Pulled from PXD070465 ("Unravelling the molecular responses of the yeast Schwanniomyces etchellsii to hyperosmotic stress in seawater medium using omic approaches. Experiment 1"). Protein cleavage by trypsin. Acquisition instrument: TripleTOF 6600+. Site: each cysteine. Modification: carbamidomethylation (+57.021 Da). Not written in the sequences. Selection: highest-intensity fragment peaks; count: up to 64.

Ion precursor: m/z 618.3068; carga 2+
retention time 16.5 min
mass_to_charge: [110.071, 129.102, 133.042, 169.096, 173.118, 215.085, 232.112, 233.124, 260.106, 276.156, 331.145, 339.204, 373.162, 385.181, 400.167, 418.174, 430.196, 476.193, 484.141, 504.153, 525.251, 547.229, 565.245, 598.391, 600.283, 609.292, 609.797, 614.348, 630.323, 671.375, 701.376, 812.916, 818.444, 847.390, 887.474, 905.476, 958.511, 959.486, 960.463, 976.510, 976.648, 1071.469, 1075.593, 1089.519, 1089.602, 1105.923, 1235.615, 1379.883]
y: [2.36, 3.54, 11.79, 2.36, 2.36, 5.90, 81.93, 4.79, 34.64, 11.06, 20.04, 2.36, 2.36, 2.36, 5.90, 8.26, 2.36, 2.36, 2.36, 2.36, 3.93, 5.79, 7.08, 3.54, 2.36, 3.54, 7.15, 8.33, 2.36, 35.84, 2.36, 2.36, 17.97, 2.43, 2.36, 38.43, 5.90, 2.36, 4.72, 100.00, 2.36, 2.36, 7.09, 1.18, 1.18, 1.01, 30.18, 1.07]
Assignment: CVASFGPQIEK
Conf.: 99%
PTMs: only the fixed ones; Elemental formula: C54H86N14O17S; Precursor error: -2.1 ppm; Share of listed intensity explained: 88%; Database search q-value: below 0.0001; Observed mass: 1234.599 Da; Residues whose order the peaks leave open: P7-Q8
Marked peaks: 276.16 = y2 +EK, 614.35 = y5 +PQI, 671.38 = y6 +G, 818.44 = y7 +F, 905.48 = y8 +S, 976.51 = y9 +A, 1075.59 = y10 +V, 260.11 = b2 +CV, 331.15 = b3 +A, 418.17 = b4 +S, 565.25 = b5 +F, 847.39 = b8 +GPQ, 960.46 = b9 +I, 1089.52 = b10 +E, 129.10 = y1-H2O, 887.47 = y8-H2O, 958.51 = y9-H2O, 959.49 = y9-NH3, 400.17 = b4-H2O, 547.23 = b5-H2O, 133.04 = a1, 232.11 = a2, 609.80 = precursor-NH3++, 1235.62 = precursor, 339.20 = int(PQI)